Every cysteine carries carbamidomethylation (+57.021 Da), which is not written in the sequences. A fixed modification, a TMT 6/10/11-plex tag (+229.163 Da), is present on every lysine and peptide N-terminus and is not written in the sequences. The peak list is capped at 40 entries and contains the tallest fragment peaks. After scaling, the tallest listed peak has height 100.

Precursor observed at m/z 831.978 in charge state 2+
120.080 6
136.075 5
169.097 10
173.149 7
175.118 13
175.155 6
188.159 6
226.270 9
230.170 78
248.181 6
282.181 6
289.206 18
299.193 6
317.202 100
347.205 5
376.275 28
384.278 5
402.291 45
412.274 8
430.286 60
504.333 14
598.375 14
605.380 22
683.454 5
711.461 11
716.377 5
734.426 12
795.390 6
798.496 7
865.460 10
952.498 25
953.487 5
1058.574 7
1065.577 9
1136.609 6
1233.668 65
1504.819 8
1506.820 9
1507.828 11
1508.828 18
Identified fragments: {"internal-PA": 169.097, "intact tag": 230.170, "internal-IPA": 282.181, "a1": 289.206, "b1": 317.202, "y1": 376.275, "a2": 402.291, "b2-H2O": 412.274, "b2": 430.286, "y2": 504.333, "b4": 598.375, "y3": 605.380, "b5": 711.461, "y4": 734.426, "b6": 798.496, "y5": 865.460, "y6": 952.498, "b8": 1058.574, "y7": 1065.577, "y8": 1136.609, "y9": 1233.668}
First choice: SIPALSMETQK
Est. probability: 0.99
Modifications: only the fixed ones | Chemical formula: C67[13C]8H129N15[15N]2O22S | Calculated mass: 1661.9428 Da | Backbone bonds with an ion: 10 of 10 | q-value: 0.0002 | Species: Homo sapiens | Measured neutral mass: 1661.941 Da

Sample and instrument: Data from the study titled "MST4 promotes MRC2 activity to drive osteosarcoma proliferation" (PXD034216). Organism(s): Homo sapiens. Experimental condition: strain: SaOS-2; material: osteosarcoma cells; tmt mix: MST4 overexpression and empty vector control, three replicates each. Digestion of the proteins employed trypsin. Tandem mass spectra were obtained on Orbitrap Fusion by means of HCD fragmentation.